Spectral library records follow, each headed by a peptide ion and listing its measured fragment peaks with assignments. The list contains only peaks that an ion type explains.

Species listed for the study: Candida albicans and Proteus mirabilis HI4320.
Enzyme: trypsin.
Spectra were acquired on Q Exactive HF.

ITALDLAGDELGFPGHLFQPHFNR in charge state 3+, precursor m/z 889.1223
<peaks>
(120.081,23) <immonium F>
(145.096,14) <int TA-CO>
(157.133,19) <int AL-CO>
(171.112,10) <int LG>
(173.092,27) <int TA>
(175.119,19) <y1>
(185.129,20) <int AL>
(187.144,29) <a2>
(197.128,100) <b2-H2O>
(201.123,18) <int LD-CO>
(215.138,30) <b2>
(229.118,27) <int LD>
(235.119,7) <int PH>
(244.092,10) <int AGD>
(251.149,9) <int HL>
(268.165,82) <b3-H2O>
(286.175,21) <b3>
(289.162,13) <y2>
(292.140,17) <int PGH>
(300.154,47) <int ALD>
(302.098,10) <int GDE>
(342.202,9) <int LDL>
(357.176,7) <int DLAG>
(373.135,7) <int AGDE>
(401.203,26) <int TALD>
(405.225,14) <int PGHL>
(413.236,8) <int ALDL>
(436.231,19) <y3>
(496.276,12) <b5-H2O>
(552.290,10) <int PGHLF>
(573.287,10) <y4>
(653.315,14) <y5-NH3>
(670.340,85) <y5>
(675.349,11) <y11++>
(675.847,12) <y11++ iso1>
(680.350,16) <int PGHLFQ>
(798.399,18) <y6>
(945.468,41) <y7>
(1058.549,26) <y8>
(1195.611,14) <y9>
(1252.630,13) <y10>
(1349.685,78) <y11>
(1553.781,20) <y13>
</peaks>
Match confidence: 99%

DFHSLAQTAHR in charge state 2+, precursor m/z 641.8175
<peaks>
(120.081,77) <immonium F>
(158.092,8) <y1-NH3>
(175.119,55) <y1>
(235.109,19) <a2>
(295.151,12) <y2-NH3>
(382.150,34) <b3-H2O>
(400.161,45) <b3>
(469.182,12) <b4-H2O>
(484.260,16) <y4>
(487.191,14) <b4>
(510.772,9) <y9++>
(612.318,14) <y5>
(683.356,58) <y6>
(796.443,47) <y7>
(883.475,100) <y8>
</peaks>
Match confidence: 99%

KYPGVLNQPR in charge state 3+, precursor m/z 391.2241
<peaks>
(136.076,31) <immonium Y>
(158.092,24) <y1-NH3>
(175.119,100) <y1>
(254.150,58) <int PGV>
(255.146,36) <y2-NH3>
(272.172,46) <y2>
(318.146,12) <int YPG>
(367.234,6) <int PGVL>
(383.204,8) <y3-NH3>
(389.213,9) <b3>
(400.230,16) <y3>
(417.213,8) <int YPGV>
(446.237,11) <b4>
(497.247,22) <y4-NH3>
(514.274,71) <y4>
(528.282,12) <b5-NH3>
(545.317,36) <b5>
(610.334,10) <y5-NH3>
(627.359,21) <y5>
</peaks>
Match confidence: 99%

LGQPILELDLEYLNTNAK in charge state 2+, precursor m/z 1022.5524
<peaks>
(136.076,50) <immonium Y>
(147.113,35) <y1>
(171.113,60) <b2>
(201.122,41) <y2-NH3>
(299.171,65) <b3>
(315.167,34) <y3-NH3>
(324.228,91) <int PIL>
(358.161,54) <int ELD>
(396.225,39) <b4>
(433.241,72) <y4>
(453.271,100) <int PILE>
(547.286,92) <y5>
(660.369,52) <y6>
(681.385,45) <int PILELD>
(823.433,52) <y7>
(1180.581,39) <y10>
</peaks>
Match confidence: 99%

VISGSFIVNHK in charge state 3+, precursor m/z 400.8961
<peaks>
(120.081,100) <immonium F>
(129.102,11) <y1-H2O>
(130.086,7) <y1-NH3>
(145.061,38) <int SG>
(185.165,68) <a2>
(207.112,32) <int SF-CO>
(213.161,8) <b2>
(214.082,19) <int SGS-H2O>
(224.115,6) <int NH-CO>
(232.093,20) <int SGS>
(235.107,8) <int SF>
(252.111,32) <int NH>
(266.161,24) <y2-H2O>
(284.172,40) <y2>
(381.189,16) <y3-NH3>
(398.216,26) <y3>
(479.277,7) <y4-H2O>
(480.256,15) <y4-NH3>
(497.286,38) <y4>
(610.367,31) <y5>
</peaks>
Match confidence: 99%